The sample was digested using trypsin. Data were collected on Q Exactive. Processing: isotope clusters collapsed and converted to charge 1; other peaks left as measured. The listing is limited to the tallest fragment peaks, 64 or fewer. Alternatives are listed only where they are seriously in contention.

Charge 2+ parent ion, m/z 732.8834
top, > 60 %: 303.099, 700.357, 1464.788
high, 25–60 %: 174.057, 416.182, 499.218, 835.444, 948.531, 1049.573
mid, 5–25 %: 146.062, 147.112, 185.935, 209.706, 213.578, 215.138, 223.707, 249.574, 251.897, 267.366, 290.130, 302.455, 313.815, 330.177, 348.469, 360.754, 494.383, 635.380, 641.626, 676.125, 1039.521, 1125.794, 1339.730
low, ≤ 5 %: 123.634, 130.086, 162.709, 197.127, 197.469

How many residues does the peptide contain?
The peptide is 13 residues long.

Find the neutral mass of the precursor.
Subtract 1.00728 from the m/z and multiply the result by 2: 1463.752 Da.

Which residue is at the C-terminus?
Lysine, i.e. K.

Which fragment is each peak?
y_1: 147.112
y_8: 835.444
y_9: 948.531
y_10: 1049.573
b_1: 174.057
b_2: 303.099
b_3: 416.182
y_1-NH3: 130.086
b_4-H2O: 499.218
a_1: 146.062
internal LT-H2O: 197.127
internal LT: 215.138

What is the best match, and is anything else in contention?
- [Acetyl]-MELTLNSSSSLIK (0.99)

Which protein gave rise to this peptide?
Beta-amylase 3, chloroplastic (BAM3, O23553), residues 1 to 13; number of other genes with the same peptide: 1.

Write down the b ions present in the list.
b1, b2 and b3.

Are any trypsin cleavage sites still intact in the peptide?
The peptide contains none.